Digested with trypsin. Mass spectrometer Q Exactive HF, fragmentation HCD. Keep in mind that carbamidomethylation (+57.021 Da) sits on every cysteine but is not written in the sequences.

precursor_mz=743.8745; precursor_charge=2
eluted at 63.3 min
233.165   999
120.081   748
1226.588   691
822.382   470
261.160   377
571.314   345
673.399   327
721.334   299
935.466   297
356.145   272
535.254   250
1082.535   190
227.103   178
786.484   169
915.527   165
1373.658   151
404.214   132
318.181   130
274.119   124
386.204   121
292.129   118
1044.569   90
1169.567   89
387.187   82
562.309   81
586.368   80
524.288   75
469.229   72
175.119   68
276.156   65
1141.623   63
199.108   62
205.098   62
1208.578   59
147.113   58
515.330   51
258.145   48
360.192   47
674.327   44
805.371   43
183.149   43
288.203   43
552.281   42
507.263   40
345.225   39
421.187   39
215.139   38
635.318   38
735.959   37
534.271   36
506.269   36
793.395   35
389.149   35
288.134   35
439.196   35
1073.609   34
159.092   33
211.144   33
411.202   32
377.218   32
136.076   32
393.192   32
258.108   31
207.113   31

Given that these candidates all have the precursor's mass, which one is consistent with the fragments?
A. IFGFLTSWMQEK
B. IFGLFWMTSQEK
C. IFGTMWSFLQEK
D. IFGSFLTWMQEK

The answer is D, IFGSFLTWMQEK. Tally of matched b and y ions: 10 for A, 8 for B, 8 for C and 14 for D.

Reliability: 99%
Ion assignments: 120.08: immonium F, 147.11: y1, 159.09: immonium W, 205.10: FG internal, 215.14: LT internal, 233.17: a2, 258.11: QE internal, 258.15: y2-H2O, 261.16: b2, 274.12: FGS-H2O internal, 276.16: y2, 288.13: TW internal, 292.13: FGS internal, 318.18: b3, 386.20: y3-H2O, 387.19: y3-NH3, 389.15: MQE internal, 404.21: y3, 439.20: FGSF internal, 524.29: a5, 534.27: b5-H2O, 535.25: y4, 552.28: b5, 721.33: y5, 822.38: y6, 935.47: y7, 1082.54: y8, 1169.57: y9, 1208.58: y10-H2O, 1226.59: y10, 1373.66: y11